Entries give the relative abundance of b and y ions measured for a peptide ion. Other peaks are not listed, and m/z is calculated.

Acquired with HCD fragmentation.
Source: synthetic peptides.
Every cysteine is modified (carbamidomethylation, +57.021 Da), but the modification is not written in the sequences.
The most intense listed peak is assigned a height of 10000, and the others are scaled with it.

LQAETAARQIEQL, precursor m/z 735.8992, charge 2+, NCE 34
- 132.102	516 [y_1]
- 242.150	10000 [b_2]
- 260.160	707 [y_2]
- 313.187	1938 [b_3]
- 389.203	173 [y_3]
- 421.230	39 [b_8 2+]
- 442.230	257 [b_4]
- 485.259	291 [b_9 2+]
- 502.287	43 [y_4]
- 515.288	43 [y_9 2+]
- 541.801	40 [b_10 2+]
- 543.277	69 [b_5]
- 606.323	81 [b_11 2+]
- 614.314	109 [b_6]
- 630.346	78 [y_5]
- 670.352	279 [b_12 2+]
- 685.352	34 [b_7]
- 786.447	690 [y_6]
- 841.453	856 [b_8]
- 857.484	1195 [y_7]
- 928.521	1343 [y_8]
- 969.511	759 [b_9]
- 1029.569	2383 [y_9]
- 1082.595	663 [b_10]
- 1158.611	1755 [y_10]
- 1211.638	1987 [b_11]
- 1229.648	5894 [y_11]
- 1339.696	151 [b_12]
- 1357.707	124 [y_12]

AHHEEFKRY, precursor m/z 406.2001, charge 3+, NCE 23
- 209.103	3569 [b_2]
- 302.627	536 [b_5 2+]
- 307.176	3494 [y_4 2+]
- 436.219	609 [y_6 2+]
- 466.277	571 [y_3]
- 504.749	10000 [y_7 2+]
- 573.278	829 [y_8 2+]
- 604.247	1378 [b_5]
- 613.346	553 [y_4]

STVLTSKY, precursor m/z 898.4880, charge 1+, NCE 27
- 189.087	1197 [b_2]
- 288.155	7720 [b_3]
- 310.176	6079 [y_2]
- 397.208	7231 [y_3]
- 401.239	5854 [b_4]
- 498.256	10000 [y_4]
- 502.287	6353 [b_5]
- 589.319	2056 [b_6]
- 611.340	6641 [y_5]
- 710.408	2355 [y_6]
- 717.414	2881 [b_7]

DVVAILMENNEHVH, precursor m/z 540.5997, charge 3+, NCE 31
- 156.077	6938 [y_1]
- 215.103	10000 [b_2]
- 255.145	814 [y_2]
- 314.171	4124 [b_3]
- 375.170	373 [y_6 2+]
- 385.208	2179 [b_4]
- 392.204	1549 [y_3]
- 439.691	888 [y_7 2+]
- 498.292	507 [b_5]
- 505.211	4395 [y_8 2+]
- 521.247	969 [y_4]
- 561.753	4973 [y_9 2+]
- 618.296	2211 [y_10 2+]
- 635.290	913 [y_5]
- 653.814	2006 [y_11 2+]
- 703.348	1033 [y_12 2+]
- 749.333	2771 [y_6]
- 878.375	5034 [y_7]
- 1009.416	5767 [y_8]
- 1122.500	3037 [y_9]
- 1235.584	279 [y_10]
- 1306.621	149 [y_11]

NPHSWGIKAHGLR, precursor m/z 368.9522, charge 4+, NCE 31
- 144.605	204 [y_2 2+]
- 175.119	8457 [y_1]
- 212.103	266 [b_2]
- 241.645	5483 [y_4 2+]
- 265.505	577 [y_7 3+]
- 277.164	2118 [y_5 2+]
- 284.512	602 [y_8 3+]
- 288.203	2230 [y_2]
- 341.211	9409 [y_6 2+]
- 345.224	9512 [y_3]
- 375.549	529 [y_10 3+]
- 397.753	1646 [y_7 2+]
- 421.235	3081 [y_11 3+]
- 426.264	7373 [y_8 2+]
- 433.563	203 [b_12 3+]
- 436.194	297 [b_4]
- 453.586	756 [y_12 3+]
- 482.283	6851 [y_4]
- 519.304	1698 [y_9 2+]
- 553.320	10000 [y_5]
- 562.820	3281 [y_10 2+]
- 631.349	1276 [y_11 2+]
- 681.415	3491 [y_6]
- 794.500	265 [y_7]
- 851.521	1034 [y_8]

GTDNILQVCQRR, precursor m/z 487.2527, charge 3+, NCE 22
- 159.076	1392 [b_2]
- 175.119	34 [y_1]
- 230.143	19 [y_3 2+]
- 274.103	148 [b_3]
- 310.158	132 [y_4 2+]
- 359.693	401 [y_5 2+]
- 388.146	234 [b_4]
- 423.722	1490 [y_6 2+]
- 480.264	9116 [y_7 2+]
- 501.230	476 [b_5]
- 536.806	1830 [y_8 2+]
- 593.827	2939 [y_9 2+]
- 614.314	59 [b_6]
- 643.320	381 [b_11 2+]
- 651.341	10000 [y_10 2+]
- 701.865	29 [y_11 2+]
- 742.373	27 [b_7]

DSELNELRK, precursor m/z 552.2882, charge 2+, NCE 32
- 147.113	861 [y_1]
- 203.066	2456 [b_2]
- 303.214	861 [y_2]
- 330.195	229 [y_5 2+]
- 332.109	3867 [b_3]
- 386.737	1920 [y_6 2+]
- 416.298	2294 [y_3]
- 445.193	590 [b_4]
- 451.259	1937 [y_7 2+]
- 479.235	101 [b_8 2+]
- 494.775	3750 [y_8 2+]
- 545.341	2394 [y_4]
- 559.236	115 [b_5]
- 659.383	10000 [y_5]
- 688.278	256 [b_6]
- 772.468	6665 [y_6]
- 901.510	2426 [y_7]
- 957.464	390 [b_8]
- 988.542	171 [y_8]

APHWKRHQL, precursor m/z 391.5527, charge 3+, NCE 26
- 132.102	321 [y_1]
- 169.097	1112 [b_2]
- 260.160	317 [y_2]
- 306.156	344 [b_3]
- 341.211	124 [y_5 2+]
- 388.719	82 [b_6 2+]
- 397.219	230 [y_3]
- 434.251	2219 [y_6 2+]
- 457.249	511 [b_7 2+]
- 502.780	10000 [y_7 2+]
- 521.278	523 [b_8 2+]
- 551.307	6300 [y_8 2+]
- 553.320	389 [y_4]
- 681.415	1152 [y_5]
- 867.495	1662 [y_6]

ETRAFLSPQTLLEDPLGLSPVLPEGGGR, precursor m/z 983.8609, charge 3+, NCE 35
- 175.119	1242 [y_1]
- 232.140	184 [y_2]
- 286.643	311 [y_6 2+]
- 289.162	264 [y_3]
- 346.183	2229 [y_4]
- 387.199	397 [b_3]
- 441.246	803 [y_9 2+]
- 458.236	238 [b_4]
- 475.226	503 [y_5]
- 484.762	220 [y_10 2+]
- 515.769	323 [b_9 2+]
- 566.293	1503 [b_10 2+]
- 572.279	9155 [y_6]
- 605.304	682 [b_5]
- 622.835	483 [b_11 2+]
- 674.883	455 [y_14 2+]
- 679.377	249 [b_12 2+]
- 685.363	2218 [y_7]
- 718.388	1836 [b_6]
- 784.431	632 [y_8]
- 801.412	195 [b_14 2+]
- 805.420	4221 [b_7]
- 881.484	10000 [y_9]
- 934.991	246 [b_17 2+]
- 968.516	6680 [y_10]
- 1030.532	1134 [b_9]
- 1081.600	1481 [y_11]
- 1083.576	363 [b_20 2+]
- 1131.579	1259 [b_10]
- 1138.621	3613 [y_12]
- 1244.663	1321 [b_11]
- 1246.673	288 [y_24 2+]
- 1251.706	826 [y_13]
- 1348.758	3879 [y_14]
- 1357.747	592 [b_12]
- 1463.785	704 [y_15]
- 1486.790	1111 [b_13]
- 1592.828	496 [y_16]
- 1601.817	2759 [b_14]
- 1705.912	237 [y_17]

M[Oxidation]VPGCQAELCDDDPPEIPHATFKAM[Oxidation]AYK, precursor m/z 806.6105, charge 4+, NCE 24
- 147.113	219 [y_1]
- 247.111	1234 [b_2]
- 561.216	344 [b_5]
- 572.964	4744 [y_15 3+]
- 640.826	645 [y_11 2+]
- 689.275	528 [b_6]
- 741.335	947 [y_19 3+]
- 760.312	875 [b_7]
- 761.890	257 [y_13 2+]
- 779.029	792 [y_20 3+]
- 810.416	2275 [y_14 2+]
- 858.943	10000 [y_15 2+]
- 889.354	2627 [b_8]
- 916.456	1162 [y_16 2+]
- 973.969	1185 [y_17 2+]
- 993.110	1512 [y_26 3+]
- 1002.438	1923 [b_9]
- 1031.483	1344 [y_18 2+]
- 1046.534	271 [y_9]
- 1111.498	1368 [y_19 2+]
- 1168.040	364 [y_20 2+]
- 1280.646	485 [y_11]
- 1507.550	219 [b_13]

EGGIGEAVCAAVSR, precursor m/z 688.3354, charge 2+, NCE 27
- 175.119	399 [y_1]
- 187.071	703 [b_2]
- 244.093	3328 [b_3]
- 262.151	2188 [y_2]
- 357.177	1631 [b_4]
- 361.219	1353 [y_3]
- 381.700	156 [y_7 2+]
- 414.198	513 [b_5]
- 417.219	133 [y_8 2+]
- 432.257	1442 [y_4]
- 481.740	65 [y_9 2+]
- 503.294	1747 [y_5]
- 510.251	250 [y_10 2+]
- 543.241	617 [b_6]
- 566.793	570 [y_11 2+]
- 595.303	410 [y_12 2+]
- 614.278	714 [b_7]
- 623.814	119 [y_13 2+]
- 663.324	7363 [y_6]
- 713.346	474 [b_8]
- 762.393	5156 [y_7]
- 833.430	6538 [y_8]
- 873.377	93 [b_9]
- 962.472	2367 [y_9]
- 1015.451	177 [b_11]
- 1019.494	10000 [y_10]
- 1114.520	134 [b_12]
- 1132.578	217 [y_11]
- 1189.599	131 [y_12]
- 1246.621	26 [y_13]

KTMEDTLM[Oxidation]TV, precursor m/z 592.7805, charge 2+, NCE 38
- 118.086	3997 [y_1]
- 219.134	10000 [y_2]
- 230.150	1239 [b_2]
- 353.657	444 [b_6 2+]
- 361.190	690 [b_3]
- 366.169	1030 [y_3]
- 490.233	1651 [b_4]
- 605.260	3428 [b_5]
- 706.308	7959 [b_6]
- 819.392	9390 [b_7]
- 966.427	639 [b_8]

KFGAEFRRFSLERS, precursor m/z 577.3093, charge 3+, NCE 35
- 106.050	2030 [y_1]
- 262.151	4776 [y_2]
- 276.171	1702 [b_2]
- 296.158	130 [y_5 2+]
- 333.192	214 [b_3]
- 391.194	580 [y_3]
- 404.229	614 [b_4]
- 418.724	281 [b_7 2+]
- 447.743	1734 [y_7 2+]
- 496.775	1340 [b_8 2+]
- 504.278	1068 [y_4]
- 525.794	1185 [y_8 2+]
- 570.309	255 [b_9 2+]
- 591.310	3814 [y_5]
- 599.328	3085 [y_9 2+]
- 663.849	716 [y_10 2+]
- 670.367	319 [b_11 2+]
- 680.340	564 [b_6]
- 699.368	630 [y_11 2+]
- 727.879	10000 [y_12 2+]
- 734.888	1445 [b_12 2+]
- 738.378	2071 [y_6]
- 801.413	5994 [y_13 2+]
- 836.441	347 [b_7]
- 894.479	307 [y_7]

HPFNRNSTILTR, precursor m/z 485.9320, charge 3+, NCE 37
- 175.119	2505 [y_1]
- 235.119	1124 [b_2]
- 276.167	405 [y_2]
- 389.251	1202 [y_3]
- 477.731	104 [b_8 2+]
- 480.783	195 [y_8 2+]
- 502.335	767 [y_4]
- 537.804	1114 [y_9 2+]
- 603.382	370 [y_5]
- 611.339	2959 [y_10 2+]
- 641.339	111 [b_11 2+]
- 659.865	10000 [y_11 2+]
- 690.414	642 [y_6]
- 804.457	817 [y_7]